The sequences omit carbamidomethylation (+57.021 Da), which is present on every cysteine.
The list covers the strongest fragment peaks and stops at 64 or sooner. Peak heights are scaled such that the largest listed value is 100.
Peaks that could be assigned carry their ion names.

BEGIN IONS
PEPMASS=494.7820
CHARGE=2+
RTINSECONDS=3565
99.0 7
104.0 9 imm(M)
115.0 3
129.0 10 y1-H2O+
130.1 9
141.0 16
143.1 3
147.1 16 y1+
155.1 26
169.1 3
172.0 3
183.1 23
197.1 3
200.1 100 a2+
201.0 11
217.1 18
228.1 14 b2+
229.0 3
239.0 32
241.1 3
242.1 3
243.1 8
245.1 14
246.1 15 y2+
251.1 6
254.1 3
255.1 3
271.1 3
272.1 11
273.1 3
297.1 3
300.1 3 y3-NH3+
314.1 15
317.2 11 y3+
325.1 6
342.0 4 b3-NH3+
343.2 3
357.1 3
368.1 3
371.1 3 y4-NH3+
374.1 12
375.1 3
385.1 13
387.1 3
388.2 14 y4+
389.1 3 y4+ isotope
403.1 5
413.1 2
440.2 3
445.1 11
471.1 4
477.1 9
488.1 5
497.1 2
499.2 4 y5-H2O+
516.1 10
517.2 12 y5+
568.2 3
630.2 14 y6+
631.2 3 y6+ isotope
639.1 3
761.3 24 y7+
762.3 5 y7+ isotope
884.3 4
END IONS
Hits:
1. NIMLEAAVK [secure]
Formula: C43H77N11O13S
Monoisotopic mass: 987.5423 Da
Mass error: +7.2 ppm
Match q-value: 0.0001
Precursor neutral mass: 987.549 Da
Order not shown by the fragments: N1-I2

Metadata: Species in the dataset: Vibrio cholerae O1 biovar El Tor str. N16961 and Vibrio phage ICP1_2006_E. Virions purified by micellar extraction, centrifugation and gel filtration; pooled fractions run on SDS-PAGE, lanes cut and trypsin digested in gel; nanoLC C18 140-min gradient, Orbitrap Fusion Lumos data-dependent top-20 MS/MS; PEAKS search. Experimental condition: strain: ICP1_2006_Dha_E deltaCRISPR deltacas2-3; material: purified ICP1 virions; genotype: PLE-negative host; treatment: infection with ICP1_2006_Dha_E deltaCRISPR deltacas2-3 at MOI 2.5. Peptides were produced with trypsin as the protease. MS/MS on Orbitrap Fusion Lumos, fragmentation by HCD. Fragments were measured at unit resolution, so match them within 0.5 m/z.